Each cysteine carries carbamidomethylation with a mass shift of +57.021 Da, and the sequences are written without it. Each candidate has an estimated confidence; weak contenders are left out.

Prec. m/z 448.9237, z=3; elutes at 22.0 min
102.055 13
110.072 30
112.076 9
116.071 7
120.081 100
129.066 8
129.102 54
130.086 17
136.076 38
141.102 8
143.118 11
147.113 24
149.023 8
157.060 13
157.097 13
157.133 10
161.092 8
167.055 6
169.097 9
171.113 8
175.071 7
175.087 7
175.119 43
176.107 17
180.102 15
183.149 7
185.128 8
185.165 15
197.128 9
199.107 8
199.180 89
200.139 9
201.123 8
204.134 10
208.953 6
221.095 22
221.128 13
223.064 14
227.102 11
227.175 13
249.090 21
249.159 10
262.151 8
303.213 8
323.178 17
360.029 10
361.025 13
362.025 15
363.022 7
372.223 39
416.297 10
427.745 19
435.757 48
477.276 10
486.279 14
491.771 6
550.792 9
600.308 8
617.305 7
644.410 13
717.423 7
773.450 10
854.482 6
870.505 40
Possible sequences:
  LIM(+15.99)TPEEVIKR - 99%
Modified residues: oxidation on M3
Elemental formula: C59H105N15O18S
Precursor mass error: +0.7 ppm
Bonds covered: 8 of 10
Observed mass: 1343.749 Da
Order not shown by the fragments: E7-V8
Fragment assignments:
175.119,y1+
303.213,y2+
416.297,y3+
644.410,y5+
773.450,y6+
870.505,y7+
435.757,y7++
486.279,y8++
227.175,b2+
200.139,y3-NH3++
477.276,y8-H2O++
550.792,y9-H2O++
199.180,a2+
102.055,imm. E

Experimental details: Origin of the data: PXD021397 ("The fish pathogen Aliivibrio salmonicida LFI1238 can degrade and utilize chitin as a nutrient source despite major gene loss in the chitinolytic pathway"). In terms of species, the sample is from Aliivibrio salmonicida LFI1238. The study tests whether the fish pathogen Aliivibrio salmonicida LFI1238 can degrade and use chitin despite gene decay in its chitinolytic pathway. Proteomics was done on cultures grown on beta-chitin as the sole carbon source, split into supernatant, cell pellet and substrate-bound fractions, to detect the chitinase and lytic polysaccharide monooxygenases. Recorded for this sample: strain: LFI1238; medium: minimal medium with 1% beta-chitin as sole carbon source; time: mid-exponential phase. Proteins were subjected to digestion with trypsin. Setup: Q Exactive, HCD.